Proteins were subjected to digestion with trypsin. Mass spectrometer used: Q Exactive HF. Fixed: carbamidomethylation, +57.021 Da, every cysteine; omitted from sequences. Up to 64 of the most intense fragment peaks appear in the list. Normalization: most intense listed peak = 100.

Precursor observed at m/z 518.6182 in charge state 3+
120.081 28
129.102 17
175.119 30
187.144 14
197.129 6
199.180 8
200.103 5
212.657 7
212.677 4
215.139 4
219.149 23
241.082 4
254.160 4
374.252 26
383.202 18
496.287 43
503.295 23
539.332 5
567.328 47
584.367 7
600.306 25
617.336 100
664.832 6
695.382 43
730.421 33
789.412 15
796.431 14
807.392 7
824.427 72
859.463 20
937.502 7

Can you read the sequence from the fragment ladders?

The precursor at m/z 518.6182 with charge 3+ has a neutral mass of 1552.833 Da.

The y ions, taken from the C-terminus, build up from water plus a proton (19.018):
y1 175.119: +156.101 = R
y3 374.252: +199.133 = a gap consistent with A + K
y4 503.295: +129.043 = E
y5 617.336: +114.041 = N
y6 730.421: +113.085 = L/I
y7 859.463: +129.042 = E
Difference between MH+ and the last y ion: 694.38 = a stretch of undetermined residues

b ladder as read from the N-terminus, with a proton (1.007) as the base:
b2 254.160: +253.153 = a gap consistent with P + R
b3 383.202: +129.042 = E
b4 496.287: +113.085 = L/I
b5 567.328: +71.041 = A
b6 695.382: +128.054 = Q
b7 824.427: +129.045 = E
b8 937.502: +113.075 = L/I

The steps fix {253.153}ELAQELNE{199.133}R, where a mass stands for residues that they leave open. I and L are not distinguished.

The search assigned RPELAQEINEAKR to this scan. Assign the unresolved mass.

253.153: RP, 253.154 by calculation
199.133: AK, 199.132 by calculation
Total: 1552.832 Da calculated, 1552.833 Da from the precursor.

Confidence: 99%
Fragment ions:
* 175.119 = y1
* 200.103 = AQ internal
* 254.160 = b2
* 374.252 = y3
* 383.202 = b3
* 496.287 = b4
* 503.295 = y4
* 539.332 = a5
* 567.328 = b5
* 600.306 = y5-NH3
* 617.336 = y5
* 695.382 = b6
* 730.421 = y6
* 796.431 = a7
* 807.392 = b7-NH3
* 824.427 = b7
* 859.463 = y7
* 937.502 = b8